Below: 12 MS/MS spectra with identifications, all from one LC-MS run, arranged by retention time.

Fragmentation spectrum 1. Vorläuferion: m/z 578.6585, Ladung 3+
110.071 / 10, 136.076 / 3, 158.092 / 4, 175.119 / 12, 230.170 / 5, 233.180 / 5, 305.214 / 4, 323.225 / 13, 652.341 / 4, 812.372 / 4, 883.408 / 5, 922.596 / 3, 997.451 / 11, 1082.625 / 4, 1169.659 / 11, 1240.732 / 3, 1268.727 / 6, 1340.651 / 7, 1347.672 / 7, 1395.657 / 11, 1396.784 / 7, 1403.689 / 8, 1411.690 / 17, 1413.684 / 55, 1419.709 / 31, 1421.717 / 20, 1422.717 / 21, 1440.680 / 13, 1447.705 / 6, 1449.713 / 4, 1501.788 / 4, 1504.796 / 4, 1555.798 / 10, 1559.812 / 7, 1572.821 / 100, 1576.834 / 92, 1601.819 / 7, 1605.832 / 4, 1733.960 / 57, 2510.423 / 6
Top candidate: (+304.21)-K(+304.21)NAC(+57.02)SVQYR
Estimated confidence: fairly confident
Not ruled out: none found
Explained peaks:
y1: 175.119
y5: 652.341
y6: 812.372
y7: 883.408
y8: 997.451
b3: 922.596
b4: 1082.625
b5: 1169.659
b6: 1268.727
b7: 1396.784
y1-NH3: 158.092
a6: 1240.732
parent: 1733.960
imm(Y): 136.076
intact tag: 305.214

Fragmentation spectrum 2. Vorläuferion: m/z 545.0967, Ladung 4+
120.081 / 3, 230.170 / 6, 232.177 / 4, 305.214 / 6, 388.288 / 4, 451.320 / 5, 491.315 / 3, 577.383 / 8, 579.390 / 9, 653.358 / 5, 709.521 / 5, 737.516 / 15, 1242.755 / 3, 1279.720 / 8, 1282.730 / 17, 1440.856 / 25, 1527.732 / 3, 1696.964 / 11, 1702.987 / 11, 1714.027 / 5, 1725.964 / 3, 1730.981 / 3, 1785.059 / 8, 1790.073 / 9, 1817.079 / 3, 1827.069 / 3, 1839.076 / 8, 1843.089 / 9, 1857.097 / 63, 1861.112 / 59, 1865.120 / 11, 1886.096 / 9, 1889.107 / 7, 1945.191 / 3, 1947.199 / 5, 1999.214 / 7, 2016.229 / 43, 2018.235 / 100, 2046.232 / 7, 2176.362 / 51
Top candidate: (+304.21)-K(+304.21)PTTEEK(+304.21)K(+304.21)
Estimated confidence: fairly confident
Not ruled out: none found
Explained peaks:
y1: 451.320
y5: 1242.755
y7: 1440.856
b1: 737.516
a1: 709.521
intact tag: 305.214

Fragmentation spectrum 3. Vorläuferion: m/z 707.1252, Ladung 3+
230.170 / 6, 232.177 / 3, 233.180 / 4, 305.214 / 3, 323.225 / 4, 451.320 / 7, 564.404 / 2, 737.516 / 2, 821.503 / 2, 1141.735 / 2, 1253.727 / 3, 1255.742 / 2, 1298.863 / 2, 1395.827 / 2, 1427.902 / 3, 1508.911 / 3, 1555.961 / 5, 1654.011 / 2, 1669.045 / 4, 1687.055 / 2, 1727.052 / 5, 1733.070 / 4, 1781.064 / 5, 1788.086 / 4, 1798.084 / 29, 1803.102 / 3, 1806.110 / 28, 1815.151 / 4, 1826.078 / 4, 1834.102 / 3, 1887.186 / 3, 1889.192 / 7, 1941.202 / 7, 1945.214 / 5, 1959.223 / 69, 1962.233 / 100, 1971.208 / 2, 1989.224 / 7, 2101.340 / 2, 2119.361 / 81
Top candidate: (+304.21)-K(+304.21)K(+304.21)EEQLK(+304.21)
Estimated confidence: fairly confident
Not ruled out: none found
Explained peaks:
y1: 451.320
y2: 564.404
y4: 821.503
b1: 737.516
b3: 1298.863
b4: 1427.902
b5: 1555.961
b6: 1669.045
parent: 2119.361
intact tag: 305.214

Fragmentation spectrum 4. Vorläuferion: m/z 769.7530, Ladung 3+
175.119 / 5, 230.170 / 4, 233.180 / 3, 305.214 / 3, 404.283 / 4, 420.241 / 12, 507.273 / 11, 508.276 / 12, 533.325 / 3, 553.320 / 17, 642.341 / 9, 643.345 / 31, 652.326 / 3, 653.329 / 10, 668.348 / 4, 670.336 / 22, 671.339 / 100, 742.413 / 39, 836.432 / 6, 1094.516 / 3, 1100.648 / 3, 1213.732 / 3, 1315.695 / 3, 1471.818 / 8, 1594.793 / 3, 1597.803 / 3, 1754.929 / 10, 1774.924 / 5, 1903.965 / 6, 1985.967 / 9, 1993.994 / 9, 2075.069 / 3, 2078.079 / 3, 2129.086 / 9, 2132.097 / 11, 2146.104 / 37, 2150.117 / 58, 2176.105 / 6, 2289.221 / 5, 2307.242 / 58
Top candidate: (+304.21)-VETSDEEIK(+304.21)DLHQR
Estimated confidence: fairly confident
Not ruled out: none found
Explained peaks:
y1: 175.119
y4: 553.320
y5: 668.348
y6: 1100.648
y7: 1213.732
y9: 1471.818
y12: 1774.924
y13: 1903.965
b1: 404.283
b2: 533.325
b5: 836.432
b7: 1094.516
b10: 1754.929
parent: 2307.242
intact tag: 305.214

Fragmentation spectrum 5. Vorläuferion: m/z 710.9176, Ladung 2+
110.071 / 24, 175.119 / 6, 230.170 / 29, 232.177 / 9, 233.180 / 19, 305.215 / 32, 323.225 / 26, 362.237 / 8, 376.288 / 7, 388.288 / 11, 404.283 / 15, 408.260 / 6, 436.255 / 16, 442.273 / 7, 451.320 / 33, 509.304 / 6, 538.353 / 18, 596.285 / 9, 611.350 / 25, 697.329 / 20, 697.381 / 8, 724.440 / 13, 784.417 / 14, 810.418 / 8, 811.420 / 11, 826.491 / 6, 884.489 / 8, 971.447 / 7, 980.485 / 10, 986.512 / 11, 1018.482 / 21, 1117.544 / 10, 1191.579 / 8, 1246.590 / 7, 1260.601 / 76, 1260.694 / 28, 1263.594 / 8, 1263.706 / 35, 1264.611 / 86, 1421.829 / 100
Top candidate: (+304.21)-GFSTSVSK(+304.21)
Estimated confidence: fairly confident
Not ruled out: none found
Explained peaks:
y1: 451.320
y2: 538.353
b1: 362.237
b2: 509.304
b4: 697.381
b5: 784.417
intact tag: 305.215

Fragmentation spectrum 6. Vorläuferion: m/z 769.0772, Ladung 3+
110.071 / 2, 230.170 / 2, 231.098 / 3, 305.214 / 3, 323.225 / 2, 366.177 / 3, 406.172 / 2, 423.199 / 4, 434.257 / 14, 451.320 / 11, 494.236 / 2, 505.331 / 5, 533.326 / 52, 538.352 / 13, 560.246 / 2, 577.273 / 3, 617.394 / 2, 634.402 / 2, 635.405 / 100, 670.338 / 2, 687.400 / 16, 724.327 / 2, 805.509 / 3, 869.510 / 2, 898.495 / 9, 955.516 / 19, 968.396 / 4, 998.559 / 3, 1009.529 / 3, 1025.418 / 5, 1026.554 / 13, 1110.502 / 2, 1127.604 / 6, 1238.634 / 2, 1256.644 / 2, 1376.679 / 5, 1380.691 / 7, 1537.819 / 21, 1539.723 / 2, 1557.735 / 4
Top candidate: (+304.21)-EVPGPNGATEEDGIPSK(+304.21)
Estimated confidence: confident
Not ruled out: none found
Explained peaks:
y1: 451.320
y2: 538.352
y3: 635.405
y5: 805.509
b1: 434.257
b2: 533.326
b4: 687.400
b6: 898.495
b7: 955.516
b8: 1026.554
b9: 1127.604
b10: 1256.644
b13: 1557.735
y3-H2O: 617.394
b8-NH3: 1009.529
b10-H2O: 1238.634
b13-H2O: 1539.723
a2: 505.331
a8: 998.559
int. TE: 231.098
int. PGPN: 366.177
int. PGPNG: 423.199
int. PGPNGA: 494.236
intact tag: 305.214

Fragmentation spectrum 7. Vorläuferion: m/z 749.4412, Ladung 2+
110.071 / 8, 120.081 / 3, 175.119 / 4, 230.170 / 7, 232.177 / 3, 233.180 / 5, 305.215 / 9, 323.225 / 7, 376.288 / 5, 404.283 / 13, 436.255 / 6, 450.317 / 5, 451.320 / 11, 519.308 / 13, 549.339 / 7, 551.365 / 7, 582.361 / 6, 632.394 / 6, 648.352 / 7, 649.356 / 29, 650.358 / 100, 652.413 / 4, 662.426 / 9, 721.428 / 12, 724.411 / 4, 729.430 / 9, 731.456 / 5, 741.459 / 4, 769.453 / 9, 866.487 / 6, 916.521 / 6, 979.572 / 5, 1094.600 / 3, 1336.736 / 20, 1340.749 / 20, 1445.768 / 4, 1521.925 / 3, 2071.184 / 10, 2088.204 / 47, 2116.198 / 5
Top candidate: (+304.21)-VDLHFMK(+304.21)
Estimated confidence: confident
Not ruled out: none found
Explained peaks:
y1: 451.320
y2: 582.361
y3: 729.430
y4: 866.487
y5: 979.572
y6: 1094.600
b1: 404.283
b2: 519.308
b3: 632.394
b4: 769.453
b5: 916.521
a1: 376.288
a4: 741.459
imm(H): 110.071
imm(F): 120.081
intact tag: 305.215

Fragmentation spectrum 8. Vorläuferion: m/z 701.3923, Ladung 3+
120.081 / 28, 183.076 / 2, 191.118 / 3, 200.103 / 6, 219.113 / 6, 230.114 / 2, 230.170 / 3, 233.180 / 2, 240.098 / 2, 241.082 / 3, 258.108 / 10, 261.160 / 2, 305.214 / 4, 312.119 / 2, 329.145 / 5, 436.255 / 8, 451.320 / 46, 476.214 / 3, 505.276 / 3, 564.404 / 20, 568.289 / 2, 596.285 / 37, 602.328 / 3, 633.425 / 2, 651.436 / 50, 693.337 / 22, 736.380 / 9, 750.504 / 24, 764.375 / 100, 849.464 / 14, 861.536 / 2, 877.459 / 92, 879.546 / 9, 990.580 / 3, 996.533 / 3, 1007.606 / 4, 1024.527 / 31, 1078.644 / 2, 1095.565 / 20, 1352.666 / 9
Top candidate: (+304.21)-MC(+57.02)PAIFAQEVSLK(+304.21)
Estimated confidence: confident
Not ruled out: none found
Explained peaks:
y1: 451.320
y2: 564.404
y3: 651.436
y4: 750.504
y5: 879.546
y6: 1007.606
y7: 1078.644
b1: 436.255
b2: 596.285
b3: 693.337
b4: 764.375
b5: 877.459
b6: 1024.527
b7: 1095.565
b9: 1352.666
y3-H2O: 633.425
y5-H2O: 861.536
y6-NH3: 990.580
a2: 568.289
a4: 736.380
a5: 849.464
a6: 996.533
int. FA-CO: 191.118
int. AQ: 200.103
int. FA: 219.113
int. QE-CO: 230.114
int. QE-H2O: 240.098
int. QE: 258.108
int. IF: 261.160
int. AQE: 329.145
int. FAQE: 476.214
imm(F): 120.081
intact tag: 305.214

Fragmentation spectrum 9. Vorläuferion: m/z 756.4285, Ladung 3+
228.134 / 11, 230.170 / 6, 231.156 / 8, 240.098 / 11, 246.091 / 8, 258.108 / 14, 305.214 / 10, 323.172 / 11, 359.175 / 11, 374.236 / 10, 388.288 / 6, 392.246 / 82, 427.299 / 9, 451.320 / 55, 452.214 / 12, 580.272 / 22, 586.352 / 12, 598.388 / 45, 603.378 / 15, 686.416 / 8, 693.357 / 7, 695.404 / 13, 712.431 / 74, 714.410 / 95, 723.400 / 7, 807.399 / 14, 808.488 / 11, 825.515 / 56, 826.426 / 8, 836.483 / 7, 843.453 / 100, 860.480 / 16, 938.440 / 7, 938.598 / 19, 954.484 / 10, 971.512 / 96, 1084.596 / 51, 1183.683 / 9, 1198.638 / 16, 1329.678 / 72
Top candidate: (+304.21)-SPPQEQINMLLNFK(+304.21)
Estimated confidence: confident
Not ruled out: none found
Explained peaks:
y1: 451.320
y2: 598.388
y3: 712.431
y4: 825.515
y5: 938.598
y7: 1183.683
b1: 392.246
b3: 586.352
b4: 714.410
b5: 843.453
b6: 971.512
b7: 1084.596
b8: 1198.638
b9: 1329.678
y3-NH3: 695.404
y4-NH3: 808.488
b5-NH3: 826.426
b6-NH3: 954.484
a4: 686.416
int. IN: 228.134
int. QE-H2O: 240.098
int. NM: 246.091
int. QE: 258.108
int. PPQ: 323.172
int. INM: 359.175
int. PPQE: 452.214
int. PPQEQ: 580.272
int. PPQEQI: 693.357
intact tag: 305.214

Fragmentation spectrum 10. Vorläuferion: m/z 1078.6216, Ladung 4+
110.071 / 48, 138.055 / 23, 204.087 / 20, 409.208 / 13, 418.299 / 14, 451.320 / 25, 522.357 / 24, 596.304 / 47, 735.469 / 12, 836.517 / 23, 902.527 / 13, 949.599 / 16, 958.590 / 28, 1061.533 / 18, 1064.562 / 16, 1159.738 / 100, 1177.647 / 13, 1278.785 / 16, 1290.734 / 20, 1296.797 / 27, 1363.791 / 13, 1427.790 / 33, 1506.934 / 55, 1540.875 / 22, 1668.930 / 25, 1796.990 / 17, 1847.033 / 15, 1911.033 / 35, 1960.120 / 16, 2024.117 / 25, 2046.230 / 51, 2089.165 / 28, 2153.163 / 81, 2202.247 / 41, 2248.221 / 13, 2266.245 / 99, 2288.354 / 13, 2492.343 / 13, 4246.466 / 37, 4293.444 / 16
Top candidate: (+304.21)-IAELEM(+15.99)GLLHLQQNIEIPEISLPIHPIITNVAK(+304.21)
Estimated confidence: confident
Not ruled out: none found
Explained peaks:
y1: 451.320
y2: 522.357
y4: 735.469
y5: 836.517
y6: 949.599
y8: 1159.738
y9: 1296.797
y11: 1506.934
y16: 2046.230
y18: 2288.354
b1: 418.299
b7: 1064.562
b8: 1177.647
b9: 1290.734
b10: 1427.790
b11: 1540.875
b12: 1668.930
b13: 1796.990
b14: 1911.033
b15: 2024.117
b16: 2153.163
b17: 2266.245
b19: 2492.343
y9-H2O: 1278.785
b10-CH4SO: 1363.791
b14-CH4SO: 1847.033
b15-CH4SO: 1960.120
b16-CH4SO: 2089.165
b17-CH4SO: 2202.247
b17-H2O: 2248.221
imm(H): 110.071

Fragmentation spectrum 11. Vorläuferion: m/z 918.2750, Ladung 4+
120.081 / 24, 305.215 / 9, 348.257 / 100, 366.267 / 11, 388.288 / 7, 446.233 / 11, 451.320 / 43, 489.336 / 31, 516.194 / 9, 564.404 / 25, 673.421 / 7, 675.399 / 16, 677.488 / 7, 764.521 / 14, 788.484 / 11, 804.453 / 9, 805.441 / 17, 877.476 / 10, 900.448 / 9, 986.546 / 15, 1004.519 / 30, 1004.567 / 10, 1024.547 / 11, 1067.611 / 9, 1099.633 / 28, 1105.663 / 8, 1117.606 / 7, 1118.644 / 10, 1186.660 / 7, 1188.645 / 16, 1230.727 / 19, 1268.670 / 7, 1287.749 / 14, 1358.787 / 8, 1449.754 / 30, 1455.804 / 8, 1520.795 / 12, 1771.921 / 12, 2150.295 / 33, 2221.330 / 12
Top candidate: (+304.21)-ALPSSEDLANFAPDLDK(+304.21)IAESLSLLK(+304.21)
Estimated confidence: fairly confident
Not ruled out: none found
Explained peaks:
y1: 451.320
y2: 564.404
y3: 677.488
y4: 764.521
y14: 2150.295
y15: 2221.330
b2: 489.336
b4: 673.421
b7: 1004.519
b8: 1117.606
b9: 1188.645
b11: 1449.754
b12: 1520.795
a1: 348.257
int. PSSED: 516.194
imm(F): 120.081
intact tag: 305.215

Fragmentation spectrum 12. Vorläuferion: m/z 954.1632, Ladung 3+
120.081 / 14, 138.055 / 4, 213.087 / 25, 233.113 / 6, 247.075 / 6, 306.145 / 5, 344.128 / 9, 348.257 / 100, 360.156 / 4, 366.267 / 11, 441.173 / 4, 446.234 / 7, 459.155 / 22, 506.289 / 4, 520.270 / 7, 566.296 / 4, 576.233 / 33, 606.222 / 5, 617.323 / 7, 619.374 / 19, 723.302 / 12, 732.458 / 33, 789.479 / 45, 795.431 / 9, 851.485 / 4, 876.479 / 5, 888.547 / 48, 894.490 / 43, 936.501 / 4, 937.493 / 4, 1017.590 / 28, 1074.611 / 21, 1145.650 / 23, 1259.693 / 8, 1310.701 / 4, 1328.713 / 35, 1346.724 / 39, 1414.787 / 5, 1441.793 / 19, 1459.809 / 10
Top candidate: (+304.21)-NSLLGVEGANSIFTGFLLFPDMDV
Estimated confidence: confident
Not ruled out: none found
Explained peaks:
y2: 233.113
y5: 576.233
y6: 723.302
b2: 506.289
b3: 619.374
b4: 732.458
b5: 789.479
b6: 888.547
b7: 1017.590
b8: 1074.611
b9: 1145.650
b10: 1259.693
b11: 1346.724
b12: 1459.809
b11-H2O: 1328.713
b12-H2O: 1441.793
int. PD: 213.087
int. DM: 247.075
int. FTG: 306.145
int. PDM: 344.128
int. FPD: 360.156
int. PDMD: 459.155
imm(F): 120.081

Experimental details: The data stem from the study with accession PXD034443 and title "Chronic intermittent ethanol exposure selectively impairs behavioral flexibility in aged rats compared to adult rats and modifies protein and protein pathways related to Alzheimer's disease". The sample was prepared from Rattus norvegicus. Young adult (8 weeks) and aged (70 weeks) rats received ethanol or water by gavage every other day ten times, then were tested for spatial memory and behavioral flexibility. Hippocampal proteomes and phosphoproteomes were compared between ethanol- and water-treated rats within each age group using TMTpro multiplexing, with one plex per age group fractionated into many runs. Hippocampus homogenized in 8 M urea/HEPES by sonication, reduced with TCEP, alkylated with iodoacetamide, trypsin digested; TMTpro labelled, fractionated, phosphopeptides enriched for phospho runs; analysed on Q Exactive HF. Conditions of this sample: material: hippocampus; time: aged (70 weeks old at start); tmt mix: ethanol gavage and water gavage rats; fraction: 13. The protease used was trypsin. Instrument = Q Exactive HF.